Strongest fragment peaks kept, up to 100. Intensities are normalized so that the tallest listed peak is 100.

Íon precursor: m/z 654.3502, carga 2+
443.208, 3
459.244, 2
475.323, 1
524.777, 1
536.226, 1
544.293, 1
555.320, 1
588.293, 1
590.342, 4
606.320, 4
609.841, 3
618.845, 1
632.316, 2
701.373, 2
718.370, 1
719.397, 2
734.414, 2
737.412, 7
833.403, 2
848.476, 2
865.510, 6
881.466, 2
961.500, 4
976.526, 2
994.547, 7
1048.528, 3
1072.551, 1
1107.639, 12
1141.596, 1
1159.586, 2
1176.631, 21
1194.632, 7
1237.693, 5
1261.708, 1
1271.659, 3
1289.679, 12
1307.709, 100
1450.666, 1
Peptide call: AEIEKFDKSKL (90%)
Formula: C59H98N14O19; Theoretical neutral mass: 1306.7133 Da; Share of listed intensity explained: 78%; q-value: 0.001; Measured neutral mass: 1306.686 Da
Peak identities:
* 443.208 = b4
* 475.323 = y4
* 524.777 = b9²⁺
* 590.342 = y5
* 609.841 = y10-H2O²⁺
* 618.845 = y10²⁺
* 718.370 = b6
* 719.397 = y6-H2O
* 737.412 = y6
* 833.403 = b7
* 848.476 = y7-NH3
* 865.510 = y7
* 961.500 = b8
* 976.526 = y8-H2O
* 994.547 = y8
* 1048.528 = b9
* 1107.639 = y9
* 1159.586 = b10-NH3
* 1176.631 = b10
* 1307.709 = precursor

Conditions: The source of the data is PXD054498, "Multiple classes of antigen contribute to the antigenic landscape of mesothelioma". The analysed material came from Homo sapiens. The peptides were analyzed without enzymatic digestion. Instrument used: Bruker Daltonics timsTOF series.